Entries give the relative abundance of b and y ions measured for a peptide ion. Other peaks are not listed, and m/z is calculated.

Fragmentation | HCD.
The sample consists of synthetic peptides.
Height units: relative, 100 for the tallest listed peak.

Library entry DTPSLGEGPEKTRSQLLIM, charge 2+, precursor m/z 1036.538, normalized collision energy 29
150.058/3% y1,217.082/3% b2,401.167/7% b4,514.251/5% b5,684.841/4% b13^2,
686.884/4% y12^2,700.315/5% b7,779.917/12% y14^2,792.387/9% b15^2,836.459/8% y15^2,
848.929/20% b16^2,905.471/51% b17^2,928.501/100% y17^2,961.550/11% y8,962.013/45% b18^2,
979.025/46% y18^2,1089.645/6% y9,1315.740/9% y11,1372.762/16% y12,1558.826/5% y14

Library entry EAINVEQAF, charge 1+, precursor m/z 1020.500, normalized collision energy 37
166.086/33% y1,201.087/100% b2,237.123/13% y2,314.171/29% b3,365.182/27% y3,
428.214/29% b4,527.282/17% b5

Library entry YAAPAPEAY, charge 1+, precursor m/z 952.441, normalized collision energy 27
182.081/1% y1,235.108/4% b2,253.118/2% y2,306.145/7% b3,382.161/2% y3,
403.198/10% b4,474.235/11% b5,479.214/100% y4,550.251/6% y5,647.304/50% y6,
700.330/6% b7,718.341/17% y7,771.367/6% b8

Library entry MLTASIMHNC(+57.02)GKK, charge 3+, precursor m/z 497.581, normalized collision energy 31
147.113/21% y1,245.132/18% b2,275.208/4% y2,372.185/4% y6^2,437.705/6% y7^2,
492.260/11% y4,494.247/11% y8^2,537.763/36% y9^2,573.281/25% y10^2,606.303/12% y5,
623.805/100% y11^2,680.347/36% y12^2,743.362/18% y6,874.402/21% y7,987.486/3% y8,
1074.518/9% y9,1145.555/4% y10

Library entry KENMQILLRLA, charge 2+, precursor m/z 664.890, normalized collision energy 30
203.139/8% y2,258.145/20% b2,359.240/49% y3,372.188/15% b3,429.231/1% b7^2,
472.324/48% y4,503.228/16% b4,563.824/77% b9^2,585.408/87% y5,620.366/47% b10^2,
631.287/14% b5,698.492/81% y6,744.371/23% b6,826.551/77% y7,857.455/16% b7,
957.591/39% y8,970.539/10% b8,1071.634/100% y9,1126.640/1% b9,1200.677/76% y10

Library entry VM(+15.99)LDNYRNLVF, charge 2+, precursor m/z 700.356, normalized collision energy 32
166.086/100% y1,247.111/55% b2,265.155/8% y2,360.195/5% b3,454.718/3% b7^2,
475.222/3% b4,511.740/37% b8^2,568.282/13% b9^2,589.265/1% b5,648.383/5% y5,
811.446/6% y6,908.429/3% b7,925.489/16% y7,1022.472/14% b8,1040.516/18% y8,
1135.556/11% b9,1153.600/38% y9,1234.625/2% b10,1300.635/1% y10

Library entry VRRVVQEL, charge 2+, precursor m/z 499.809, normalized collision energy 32
132.102/48% y1,256.177/14% b2,261.145/12% y2,305.711/26% b5^2,369.740/43% b6^2,
389.203/9% y3,412.278/13% b3,434.262/100% b7^2,450.275/9% y7^2,511.346/5% b4,
610.415/10% b5,743.441/23% y6

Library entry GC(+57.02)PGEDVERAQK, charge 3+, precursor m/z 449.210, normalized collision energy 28
147.113/1% y1,218.059/13% b2,487.749/1% y8^2,502.310/1% y4,516.259/6% y9^2,
564.786/100% y10^2,631.352/2% y5,730.421/2% y6,845.448/2% y7,974.490/1% y8,
1031.512/3% y9

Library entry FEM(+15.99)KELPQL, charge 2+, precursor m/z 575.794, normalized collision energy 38
132.102/94% y1,260.160/46% y2,277.118/67% b2,357.213/100% y3,424.154/42% b3,
552.249/28% b4,681.291/51% b5,794.375/45% b6

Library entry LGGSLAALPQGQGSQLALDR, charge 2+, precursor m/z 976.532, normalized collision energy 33
175.119/5% y1,290.146/2% y2,315.166/4% b4,403.230/3% y3,428.250/2% b5,
474.267/4% y4,499.287/4% b6,570.325/12% b7,587.351/2% y5,635.331/7% y12^2,
683.409/3% b8,691.873/2% y13^2,802.442/1% y7,859.463/6% y8,987.522/2% y9,
1044.543/8% y10,1172.602/3% y11,1269.655/100% y12,1382.739/12% y13,1453.776/9% y14,
1524.813/4% y15

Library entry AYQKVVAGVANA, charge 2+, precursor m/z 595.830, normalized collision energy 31
204.098/47% y2,235.108/18% b2,275.135/21% y3,363.166/18% b3,409.232/11% b8^2,
431.225/4% y5,458.766/10% b9^2,491.261/8% b4,494.285/2% b10^2,502.262/7% y6,
590.330/32% b5,689.398/31% b6,700.399/2% y8,760.435/22% b7,817.457/100% b8,
828.494/7% y9,916.525/54% b9,956.552/5% y10,987.562/26% b10

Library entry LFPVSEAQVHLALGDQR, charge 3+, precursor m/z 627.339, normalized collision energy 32
175.119/5% y1,261.160/25% b2,303.178/91% y2,358.213/2% b3,418.204/2% y3,
455.249/8% y8^2,475.226/16% y4,504.783/3% y9^2,568.812/3% y10^2,588.310/14% y5,
604.331/13% y11^2,659.347/37% y6,668.852/7% y12^2,712.368/100% y13^2,761.902/26% y14^2,
772.431/19% y7,810.429/56% y15^2,909.490/20% y8,1008.559/7% y9,1136.617/4% y10,
1207.654/2% y11,1423.729/1% y13

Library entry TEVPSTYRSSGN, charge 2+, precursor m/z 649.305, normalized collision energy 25
231.098/63% b2,330.166/29% b3,484.725/73% y9^2,520.247/1% y5,534.259/27% y10^2,
683.311/3% y6,784.358/3% y7,871.390/5% y8,968.443/100% y9,1067.512/9% y10

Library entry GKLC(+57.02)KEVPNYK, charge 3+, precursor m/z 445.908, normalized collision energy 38
147.113/34% y1,186.124/36% b2,261.140/11% y4^2,299.208/13% b3,310.176/50% y2,
358.692/3% b6^2,424.219/30% y3,459.238/8% b4,519.258/4% y8^2,521.272/100% y4,
587.333/6% b5,620.340/13% y5,716.376/5% b6,749.383/7% y6,815.444/2% b7,
877.478/6% y7,1037.508/2% y8